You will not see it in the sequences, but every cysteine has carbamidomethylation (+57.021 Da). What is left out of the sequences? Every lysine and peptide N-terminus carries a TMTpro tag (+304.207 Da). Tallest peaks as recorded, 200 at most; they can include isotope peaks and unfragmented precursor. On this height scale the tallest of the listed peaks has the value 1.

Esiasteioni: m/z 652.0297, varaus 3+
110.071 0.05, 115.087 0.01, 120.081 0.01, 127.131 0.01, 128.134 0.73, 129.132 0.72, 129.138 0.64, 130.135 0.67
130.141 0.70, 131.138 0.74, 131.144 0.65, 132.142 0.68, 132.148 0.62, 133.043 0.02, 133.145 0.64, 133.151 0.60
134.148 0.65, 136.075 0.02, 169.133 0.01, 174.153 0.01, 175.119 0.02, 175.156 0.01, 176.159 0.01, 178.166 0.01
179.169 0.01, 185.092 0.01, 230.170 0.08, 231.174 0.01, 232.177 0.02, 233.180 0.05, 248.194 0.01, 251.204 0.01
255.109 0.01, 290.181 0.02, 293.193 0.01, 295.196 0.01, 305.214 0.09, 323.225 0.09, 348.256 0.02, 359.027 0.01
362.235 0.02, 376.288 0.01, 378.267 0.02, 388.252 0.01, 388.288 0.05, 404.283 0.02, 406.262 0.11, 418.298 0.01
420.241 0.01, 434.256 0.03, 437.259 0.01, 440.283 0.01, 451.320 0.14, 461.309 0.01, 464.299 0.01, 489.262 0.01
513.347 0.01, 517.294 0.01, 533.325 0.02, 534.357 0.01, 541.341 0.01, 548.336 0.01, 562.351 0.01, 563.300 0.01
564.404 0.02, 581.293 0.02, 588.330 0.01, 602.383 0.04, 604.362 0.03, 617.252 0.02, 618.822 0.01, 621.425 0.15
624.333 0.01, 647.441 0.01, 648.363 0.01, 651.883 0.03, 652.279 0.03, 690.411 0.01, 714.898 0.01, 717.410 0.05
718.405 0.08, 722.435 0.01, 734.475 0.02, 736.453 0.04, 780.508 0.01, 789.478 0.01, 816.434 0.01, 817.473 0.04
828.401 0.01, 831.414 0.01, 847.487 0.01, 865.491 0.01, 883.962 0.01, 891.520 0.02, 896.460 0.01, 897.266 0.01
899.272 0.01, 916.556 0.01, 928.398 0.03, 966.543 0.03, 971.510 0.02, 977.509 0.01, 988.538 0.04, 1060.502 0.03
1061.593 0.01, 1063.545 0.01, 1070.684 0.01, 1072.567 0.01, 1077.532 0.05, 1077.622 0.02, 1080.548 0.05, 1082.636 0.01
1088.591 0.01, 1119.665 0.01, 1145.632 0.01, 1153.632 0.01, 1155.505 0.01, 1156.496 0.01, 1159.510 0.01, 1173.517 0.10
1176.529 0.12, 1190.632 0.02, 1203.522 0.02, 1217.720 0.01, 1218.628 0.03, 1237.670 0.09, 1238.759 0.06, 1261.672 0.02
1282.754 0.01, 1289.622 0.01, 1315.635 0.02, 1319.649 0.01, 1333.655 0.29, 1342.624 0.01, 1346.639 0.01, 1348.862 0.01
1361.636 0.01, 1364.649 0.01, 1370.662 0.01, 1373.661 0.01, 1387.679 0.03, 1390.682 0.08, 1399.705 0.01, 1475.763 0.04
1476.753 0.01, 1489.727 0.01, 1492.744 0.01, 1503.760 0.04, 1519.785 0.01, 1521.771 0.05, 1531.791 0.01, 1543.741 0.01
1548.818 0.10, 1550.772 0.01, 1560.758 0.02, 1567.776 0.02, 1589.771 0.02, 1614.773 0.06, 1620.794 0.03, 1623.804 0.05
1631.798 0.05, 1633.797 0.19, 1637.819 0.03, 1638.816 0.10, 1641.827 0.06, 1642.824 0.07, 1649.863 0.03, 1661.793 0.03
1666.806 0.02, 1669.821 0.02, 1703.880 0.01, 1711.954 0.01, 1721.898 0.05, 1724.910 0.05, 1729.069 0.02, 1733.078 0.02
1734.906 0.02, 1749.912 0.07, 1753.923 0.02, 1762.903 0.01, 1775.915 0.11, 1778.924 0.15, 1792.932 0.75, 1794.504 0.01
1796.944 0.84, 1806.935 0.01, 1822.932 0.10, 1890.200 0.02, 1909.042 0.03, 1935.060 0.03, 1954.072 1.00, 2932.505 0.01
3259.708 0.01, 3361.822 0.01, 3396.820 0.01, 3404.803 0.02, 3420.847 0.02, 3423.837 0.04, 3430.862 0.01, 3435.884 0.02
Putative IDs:
  TPVDRDTEDGLK (99%)
Formula: C71[13C]14H142N18[15N]4O29
Precursor mass error: +0.4 ppm
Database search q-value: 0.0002
From protein: Kelch-like protein 11 (Klhl11, D3ZPJ1)
Protein positions: 511-522
Protein's organism: Rattus norvegicus
Order not fixed by the main ion series: P2-V3
Labelled peaks: 451.32 [y_1], 564.40 [y_2], 621.43 [y_3], 736.45 [y_4], 865.49 [y_5], 966.54 [y_6], 1237.67 [y_8], 1548.82 [y_11], 406.26 [b_1], 602.38 [b_3], 717.41 [b_4], 437.26 [b_5++], 988.54 [b_6], 1218.63 [b_8], 1333.66 [b_9], 1390.68 [b_10], 1503.76 [b_11], 847.49 [y_5-H2O], 1531.79 [y_11-NH3], 971.51 [b_6-NH3], 1072.57 [b_7-NH3], 1315.64 [b_9-H2O], 1373.66 [b_10-NH3], 378.27 [a_1], 1190.63 [a_8], 1475.76 [a_11], 1954.07 [prec], 305.21 [whole tag], 127.13 [reporter], 128.13 [reporter], 129.13 [reporter], 129.14 [reporter], 130.14 [reporter], 130.14 [reporter], 131.14 [reporter], 131.14 [reporter], 132.14 [reporter], 132.15 [reporter], 133.15 [reporter], 133.15 [reporter], 134.15 [reporter]

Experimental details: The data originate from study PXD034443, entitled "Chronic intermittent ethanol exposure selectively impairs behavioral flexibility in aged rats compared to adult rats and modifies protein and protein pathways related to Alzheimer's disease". Biological source: Rattus norvegicus. The proteins underwent trypsin digestion. Spectra were acquired on Q Exactive HF.